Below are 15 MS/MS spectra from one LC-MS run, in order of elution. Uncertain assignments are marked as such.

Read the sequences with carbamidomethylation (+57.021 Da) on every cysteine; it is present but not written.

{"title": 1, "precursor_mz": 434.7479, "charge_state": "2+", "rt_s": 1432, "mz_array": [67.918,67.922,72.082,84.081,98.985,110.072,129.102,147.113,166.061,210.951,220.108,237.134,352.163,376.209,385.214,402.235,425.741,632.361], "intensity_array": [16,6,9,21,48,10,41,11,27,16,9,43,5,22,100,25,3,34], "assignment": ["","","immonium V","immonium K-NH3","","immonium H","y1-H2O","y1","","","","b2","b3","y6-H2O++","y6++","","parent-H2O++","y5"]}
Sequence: VHDLKEK (75%)

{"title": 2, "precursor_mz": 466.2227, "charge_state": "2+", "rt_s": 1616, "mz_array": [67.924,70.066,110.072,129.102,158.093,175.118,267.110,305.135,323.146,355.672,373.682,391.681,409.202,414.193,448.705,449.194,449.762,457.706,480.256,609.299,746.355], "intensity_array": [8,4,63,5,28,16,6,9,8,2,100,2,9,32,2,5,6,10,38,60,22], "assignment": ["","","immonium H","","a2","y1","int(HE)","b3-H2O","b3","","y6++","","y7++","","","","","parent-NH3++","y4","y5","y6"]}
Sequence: NAHEAYAR (90%)
Chemical formula: C39H58N14O13
Mass error: +0.1 ppm
Order not shown by the fragments: A5-A7

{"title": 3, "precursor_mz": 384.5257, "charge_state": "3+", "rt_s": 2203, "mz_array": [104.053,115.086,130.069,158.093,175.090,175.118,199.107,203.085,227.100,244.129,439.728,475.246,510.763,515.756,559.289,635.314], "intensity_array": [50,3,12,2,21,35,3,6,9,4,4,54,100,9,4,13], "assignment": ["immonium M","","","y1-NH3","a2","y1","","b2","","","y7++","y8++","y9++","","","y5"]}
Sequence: MAASRPYAER (95%)
Chemical formula: C48H78N16O15S
Mass error: -0.0 ppm
Order not shown by the fragments: S4-R5, P6-E9

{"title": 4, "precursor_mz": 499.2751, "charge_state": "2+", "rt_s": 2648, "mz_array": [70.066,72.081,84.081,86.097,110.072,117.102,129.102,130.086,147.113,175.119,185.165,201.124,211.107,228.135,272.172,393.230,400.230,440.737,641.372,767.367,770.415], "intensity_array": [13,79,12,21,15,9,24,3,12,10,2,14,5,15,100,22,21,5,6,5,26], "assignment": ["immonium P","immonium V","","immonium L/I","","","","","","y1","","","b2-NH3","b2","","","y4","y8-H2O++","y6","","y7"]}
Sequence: VQELQPGAR (90%)
Chemical formula: C42H72N14O14
Mass error: +0.4 ppm
Order not shown by the fragments: V1-Q2, L4-Q5, P6-A8

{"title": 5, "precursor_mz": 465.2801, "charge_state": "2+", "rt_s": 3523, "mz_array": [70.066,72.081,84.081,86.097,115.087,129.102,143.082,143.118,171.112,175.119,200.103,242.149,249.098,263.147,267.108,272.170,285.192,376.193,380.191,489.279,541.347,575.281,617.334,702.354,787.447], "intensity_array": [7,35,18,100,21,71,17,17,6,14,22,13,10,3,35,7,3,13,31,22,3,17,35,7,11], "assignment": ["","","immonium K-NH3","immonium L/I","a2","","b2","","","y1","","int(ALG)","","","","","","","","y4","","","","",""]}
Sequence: AALGKSNLR (60%)

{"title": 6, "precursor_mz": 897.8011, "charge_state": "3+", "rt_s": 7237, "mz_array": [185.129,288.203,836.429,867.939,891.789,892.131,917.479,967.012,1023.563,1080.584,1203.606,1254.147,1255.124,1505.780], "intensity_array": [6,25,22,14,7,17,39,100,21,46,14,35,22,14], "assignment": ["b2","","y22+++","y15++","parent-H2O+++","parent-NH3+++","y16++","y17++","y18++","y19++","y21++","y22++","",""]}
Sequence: ALTDMNIVVAERVPLHTGHNPHNR (90%)
Chemical formula: C115H187N39O34S
Mass error: -0.3 ppm
Order not shown by the fragments: A1-L2, D4-M5, A10-R24

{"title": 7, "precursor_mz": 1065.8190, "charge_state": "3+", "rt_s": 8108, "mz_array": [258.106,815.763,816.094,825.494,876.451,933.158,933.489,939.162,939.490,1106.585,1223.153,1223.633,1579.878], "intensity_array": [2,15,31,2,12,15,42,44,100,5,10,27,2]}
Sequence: none found

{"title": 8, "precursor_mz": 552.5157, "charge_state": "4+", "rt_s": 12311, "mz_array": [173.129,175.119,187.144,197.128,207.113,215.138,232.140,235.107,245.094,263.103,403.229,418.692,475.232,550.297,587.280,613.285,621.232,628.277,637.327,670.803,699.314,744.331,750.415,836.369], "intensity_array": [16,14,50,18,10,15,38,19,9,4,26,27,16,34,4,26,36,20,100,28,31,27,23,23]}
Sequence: none found

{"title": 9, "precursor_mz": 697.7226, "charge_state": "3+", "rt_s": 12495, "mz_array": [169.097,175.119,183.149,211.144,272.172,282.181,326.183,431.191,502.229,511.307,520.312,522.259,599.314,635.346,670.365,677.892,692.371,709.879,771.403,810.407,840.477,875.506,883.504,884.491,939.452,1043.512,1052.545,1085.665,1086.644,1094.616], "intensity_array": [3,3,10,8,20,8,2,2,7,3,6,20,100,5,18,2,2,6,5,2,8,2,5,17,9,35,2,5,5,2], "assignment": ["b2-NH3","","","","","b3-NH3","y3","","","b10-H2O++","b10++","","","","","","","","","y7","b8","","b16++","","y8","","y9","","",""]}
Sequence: KGLLEALDKAIELDQQHIG (90%)
Chemical formula: C92H155N25O30
Mass error: +4.2 ppm
Order not shown by the fragments: K1-D8, K9-A10, L13-Q16, H17-G19

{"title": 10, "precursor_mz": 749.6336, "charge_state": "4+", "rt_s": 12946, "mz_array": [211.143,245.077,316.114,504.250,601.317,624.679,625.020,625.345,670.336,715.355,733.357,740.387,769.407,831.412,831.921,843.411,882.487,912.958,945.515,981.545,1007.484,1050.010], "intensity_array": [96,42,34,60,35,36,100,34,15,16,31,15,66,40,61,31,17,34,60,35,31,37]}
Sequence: not identified

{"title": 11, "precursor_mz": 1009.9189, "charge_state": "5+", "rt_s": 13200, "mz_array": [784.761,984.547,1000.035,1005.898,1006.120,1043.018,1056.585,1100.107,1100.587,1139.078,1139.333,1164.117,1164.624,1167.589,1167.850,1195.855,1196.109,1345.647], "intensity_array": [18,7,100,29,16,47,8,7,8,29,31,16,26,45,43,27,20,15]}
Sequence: no peptide assigned

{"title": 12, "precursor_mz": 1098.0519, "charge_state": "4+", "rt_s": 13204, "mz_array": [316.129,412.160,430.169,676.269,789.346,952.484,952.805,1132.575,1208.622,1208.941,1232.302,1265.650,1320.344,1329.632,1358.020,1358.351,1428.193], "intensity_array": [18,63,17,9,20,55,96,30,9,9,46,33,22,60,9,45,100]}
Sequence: unknown

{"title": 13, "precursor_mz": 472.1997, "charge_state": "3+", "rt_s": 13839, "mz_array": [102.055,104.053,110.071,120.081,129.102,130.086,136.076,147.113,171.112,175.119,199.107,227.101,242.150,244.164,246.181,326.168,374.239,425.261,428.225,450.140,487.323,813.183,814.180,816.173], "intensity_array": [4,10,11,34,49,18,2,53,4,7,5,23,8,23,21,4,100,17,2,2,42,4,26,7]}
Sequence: no confident match

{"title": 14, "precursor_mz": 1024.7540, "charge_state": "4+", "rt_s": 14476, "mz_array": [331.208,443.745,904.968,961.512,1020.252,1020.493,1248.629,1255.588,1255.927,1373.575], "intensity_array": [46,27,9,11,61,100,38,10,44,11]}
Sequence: no peptide assigned

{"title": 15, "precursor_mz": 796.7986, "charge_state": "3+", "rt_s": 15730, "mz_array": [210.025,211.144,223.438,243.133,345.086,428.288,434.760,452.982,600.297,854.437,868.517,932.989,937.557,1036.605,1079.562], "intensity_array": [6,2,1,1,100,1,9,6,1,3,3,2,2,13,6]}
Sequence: not identified

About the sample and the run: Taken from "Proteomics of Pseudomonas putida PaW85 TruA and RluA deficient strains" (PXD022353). The sample was taken from Pseudomonas putida KT2440. Sample details: strain: PaW85 (KT2440 isogenic); material: whole cells; genotype: rluA deletion; medium: M9 glucose + casamino acids; time: mid-log phase. The proteins had been digested by trypsin. The instrument in this experiment was LTQ Orbitrap XL.